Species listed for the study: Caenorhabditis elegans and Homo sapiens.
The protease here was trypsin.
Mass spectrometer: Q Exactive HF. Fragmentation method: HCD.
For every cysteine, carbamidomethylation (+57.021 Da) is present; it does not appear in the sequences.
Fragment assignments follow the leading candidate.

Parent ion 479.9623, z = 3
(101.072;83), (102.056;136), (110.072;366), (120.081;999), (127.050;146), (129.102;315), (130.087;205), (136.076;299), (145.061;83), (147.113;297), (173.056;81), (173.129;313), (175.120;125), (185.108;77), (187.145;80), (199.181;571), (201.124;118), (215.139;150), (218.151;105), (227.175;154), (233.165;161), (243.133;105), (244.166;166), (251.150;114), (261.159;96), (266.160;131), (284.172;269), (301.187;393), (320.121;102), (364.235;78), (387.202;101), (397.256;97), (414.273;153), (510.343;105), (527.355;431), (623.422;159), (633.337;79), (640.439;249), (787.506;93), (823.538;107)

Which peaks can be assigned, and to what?
y1 (147.113); y2 (284.172); y3 (397.256); y4 (510.343); y5 (623.422); y7 (823.538); b2 (227.175); y1-18 (129.102); y1-17 (130.087); y2-18 (266.160); a2 (199.181); LLH internal (364.235); imm. E (102.056); imm. H (110.072)

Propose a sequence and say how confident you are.
* IIESATTVLLLHK | 0.99
Apparently also in the isolation window: GDFILIGPK, 2+, precursor 480.28. Ions: b2 (173.056); y2 (244.166); y3 (301.187); y4 (414.273); y5 (527.355); y6 (640.439); y7 (787.506)